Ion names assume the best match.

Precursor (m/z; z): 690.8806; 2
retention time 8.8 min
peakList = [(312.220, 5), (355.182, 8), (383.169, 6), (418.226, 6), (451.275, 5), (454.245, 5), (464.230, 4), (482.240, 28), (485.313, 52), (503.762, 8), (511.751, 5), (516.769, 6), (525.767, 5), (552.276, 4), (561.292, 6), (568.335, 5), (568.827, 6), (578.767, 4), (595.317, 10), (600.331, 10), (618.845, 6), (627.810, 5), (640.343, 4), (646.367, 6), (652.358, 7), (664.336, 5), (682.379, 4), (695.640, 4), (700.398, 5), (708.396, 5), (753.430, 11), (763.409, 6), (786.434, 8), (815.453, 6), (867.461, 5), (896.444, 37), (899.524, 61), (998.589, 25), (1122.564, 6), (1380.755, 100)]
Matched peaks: y5 485.313 | y6 +D 600.331 | y8 +SV 786.434 | y9 +L 899.524 | y10 +V 998.589 | y11++ +H 568.335 | y12++ +T 618.845 | b4 383.169 | b5 +V 482.240 | b6 +L 595.317 | b9 +SVD 896.444 | b11++ +PG 525.767 | b12++ +A 561.292 | y7-NH3 682.379 | b5-H2O 464.230 | b7-H2O 664.336 | b8-H2O 763.409 | b11-H2O++ 516.769 | b12-H2O++ 552.276 | a5 454.245 | precursor 1380.755
Candidates: {"SGTHVLSVDPGALK": "secure"}
PTMs: none; Precursor mass error: +4.2 ppm; Bonds covered: 9 of 13; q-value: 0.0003; Neutral mass: 1379.747 Da; Residues the ladder does not order: S1-G2, S7-V8, P10-G11, L13-K14

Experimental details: enzyme=trypsin.